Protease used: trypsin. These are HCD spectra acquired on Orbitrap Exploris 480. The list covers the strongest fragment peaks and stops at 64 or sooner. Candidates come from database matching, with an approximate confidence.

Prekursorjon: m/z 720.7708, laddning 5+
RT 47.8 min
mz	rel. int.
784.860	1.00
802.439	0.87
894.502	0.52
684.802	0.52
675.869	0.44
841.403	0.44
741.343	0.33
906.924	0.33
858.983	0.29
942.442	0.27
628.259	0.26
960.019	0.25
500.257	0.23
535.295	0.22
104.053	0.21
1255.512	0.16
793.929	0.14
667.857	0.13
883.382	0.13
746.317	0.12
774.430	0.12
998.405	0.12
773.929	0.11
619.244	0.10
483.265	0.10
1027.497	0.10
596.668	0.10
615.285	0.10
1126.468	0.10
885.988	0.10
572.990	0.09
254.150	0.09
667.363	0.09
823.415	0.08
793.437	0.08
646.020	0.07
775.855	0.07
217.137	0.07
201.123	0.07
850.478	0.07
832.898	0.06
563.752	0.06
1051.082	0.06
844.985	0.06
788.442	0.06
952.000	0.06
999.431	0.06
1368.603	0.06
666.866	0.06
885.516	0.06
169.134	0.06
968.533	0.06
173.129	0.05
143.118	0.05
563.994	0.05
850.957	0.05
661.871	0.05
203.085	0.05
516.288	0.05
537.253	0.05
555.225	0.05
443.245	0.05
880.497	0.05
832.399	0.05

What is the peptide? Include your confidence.
QRHDASKPLFGLPVGIAMLSLIEQDHMDGGPNR
Estimated probability: 99%
Alternative assignments: none

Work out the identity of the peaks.
104.053 is immonium M; 173.129 is int. LS-CO; 201.123 is int. LS; 203.085 is int. AM; 254.150 is int. PVG; 483.265 is b13^3+; 500.257 is y5; 516.288 is b14^3+; 535.295 is b15^3+; 537.253 is b4; 555.225 is y10-NH3^2+; 572.990 is b16^3+; 596.668 is b17^3+; 615.285 is y6; 628.259 is y11^2+; 666.866 is b12-H2O^2+; 667.363 is b12-H2O^2+ isotope; 675.869 is b12^2+; 684.802 is y12^2+; 741.343 is y13^2+; 773.929 is b14^2+; 774.430 is b14^2+ isotope; 775.855 is y14-H2O^2+; 784.860 is y14^2+; 793.437 is b15-H2O^2+; 793.929 is b15-NH3^2+; 802.439 is b15^2+; 823.415 is b7; 832.399 is y15-H2O^2+; 832.898 is y15-H2O^2+ isotope; 841.403 is y15^2+; 858.983 is b16^2+; 883.382 is y8; 885.988 is b17-NH3^2+; 894.502 is b17^2+; 906.924 is y16^2+; 942.442 is y17^2+; 960.019 is b18^2+; 998.405 is y9; 1027.497 is y19^2+; 1051.082 is b20-H2O^2+; 1126.468 is y10; 1255.512 is y11; 1368.603 is y12

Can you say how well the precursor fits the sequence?
Compared with the calculated m/z (720.7700), the error amounts to +1.1 ppm.

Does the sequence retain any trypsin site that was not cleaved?
After R2; 1 in total.